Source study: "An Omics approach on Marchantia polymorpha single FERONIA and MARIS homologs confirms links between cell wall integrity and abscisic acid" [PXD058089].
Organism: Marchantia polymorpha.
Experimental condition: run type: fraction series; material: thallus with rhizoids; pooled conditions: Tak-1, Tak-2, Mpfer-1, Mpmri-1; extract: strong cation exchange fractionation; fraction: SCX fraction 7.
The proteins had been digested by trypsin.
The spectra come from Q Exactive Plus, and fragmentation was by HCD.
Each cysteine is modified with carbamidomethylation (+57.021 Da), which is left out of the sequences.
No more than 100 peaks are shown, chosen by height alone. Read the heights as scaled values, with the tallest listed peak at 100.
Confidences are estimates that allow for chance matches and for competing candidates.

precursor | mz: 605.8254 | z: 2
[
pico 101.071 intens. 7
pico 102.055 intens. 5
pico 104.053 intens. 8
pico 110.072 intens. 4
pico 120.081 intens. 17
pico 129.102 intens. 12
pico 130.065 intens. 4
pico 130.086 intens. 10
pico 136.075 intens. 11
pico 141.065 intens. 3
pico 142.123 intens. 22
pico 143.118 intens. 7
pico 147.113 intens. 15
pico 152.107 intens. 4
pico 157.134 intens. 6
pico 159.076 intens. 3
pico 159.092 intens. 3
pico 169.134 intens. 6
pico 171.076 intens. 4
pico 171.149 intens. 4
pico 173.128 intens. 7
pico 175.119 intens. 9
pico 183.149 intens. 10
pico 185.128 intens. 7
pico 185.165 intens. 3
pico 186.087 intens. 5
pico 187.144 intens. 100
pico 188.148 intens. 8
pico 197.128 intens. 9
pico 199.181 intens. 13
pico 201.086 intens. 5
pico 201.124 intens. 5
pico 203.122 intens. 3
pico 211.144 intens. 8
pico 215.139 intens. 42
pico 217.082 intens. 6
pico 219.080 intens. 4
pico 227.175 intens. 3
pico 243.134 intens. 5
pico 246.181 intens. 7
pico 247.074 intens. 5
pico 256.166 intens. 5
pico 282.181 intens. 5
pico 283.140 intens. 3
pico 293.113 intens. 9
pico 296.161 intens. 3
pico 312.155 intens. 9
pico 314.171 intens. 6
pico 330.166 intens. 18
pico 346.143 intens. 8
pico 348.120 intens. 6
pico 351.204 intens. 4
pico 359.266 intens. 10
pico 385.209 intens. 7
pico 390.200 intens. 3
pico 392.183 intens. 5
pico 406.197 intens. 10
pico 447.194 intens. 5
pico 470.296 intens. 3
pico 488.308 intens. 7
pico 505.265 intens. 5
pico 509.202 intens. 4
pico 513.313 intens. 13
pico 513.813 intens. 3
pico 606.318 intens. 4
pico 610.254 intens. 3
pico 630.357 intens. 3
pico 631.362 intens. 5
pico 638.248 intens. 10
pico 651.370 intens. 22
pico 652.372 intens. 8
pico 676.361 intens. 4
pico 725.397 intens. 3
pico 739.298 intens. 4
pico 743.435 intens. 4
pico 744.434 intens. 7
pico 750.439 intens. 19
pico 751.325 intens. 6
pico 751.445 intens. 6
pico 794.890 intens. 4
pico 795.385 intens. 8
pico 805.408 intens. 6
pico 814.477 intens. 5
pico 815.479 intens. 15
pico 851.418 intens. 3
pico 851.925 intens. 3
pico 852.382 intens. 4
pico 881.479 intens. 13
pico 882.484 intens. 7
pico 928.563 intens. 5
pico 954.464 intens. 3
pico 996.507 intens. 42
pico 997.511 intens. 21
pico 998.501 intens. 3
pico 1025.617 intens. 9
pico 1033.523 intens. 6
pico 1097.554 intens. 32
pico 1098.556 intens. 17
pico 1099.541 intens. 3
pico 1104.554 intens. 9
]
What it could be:
1. ITDMVYELVK	secure, 99%
PTMs: none
Calculated mass: 1209.6315 Da
Precursor mass error: +3.9 ppm
Share of listed intensity explained: 60%
Protein: AB hydrolase-1 domain-containing protein (Mp_7g03670, A0AAF6BVU4)
Protein positions: 45-54
Observed mass: 1209.636 Da
Assigned peaks:
102.055 Imm-E
104.053 Imm-M
129.102 y1-18
130.086 y1-17
136.075 Imm-Y
147.113 y1
187.144 a2
188.148 a2+i
197.128 b2-18
215.139 b2
217.082 int. TD
219.080 int. DM-28
243.134 int. EL
246.181 y2
247.074 int. DM
293.113 int. YE
312.155 b3-18
330.166 b3
346.143 int. DMV
348.120 int. TDM
359.266 y3
392.183 int. VYE
406.197 int. YEL
447.194 int. TDMV
470.296 y4-18
488.308 y4
505.265 int. VYEL
651.370 y5
652.372 y5+i
750.439 y6
751.445 y6+i
852.382 b7
881.479 y7
882.484 y7+i
996.507 y8
997.511 y8+i
1097.554 y9
1098.556 y9+i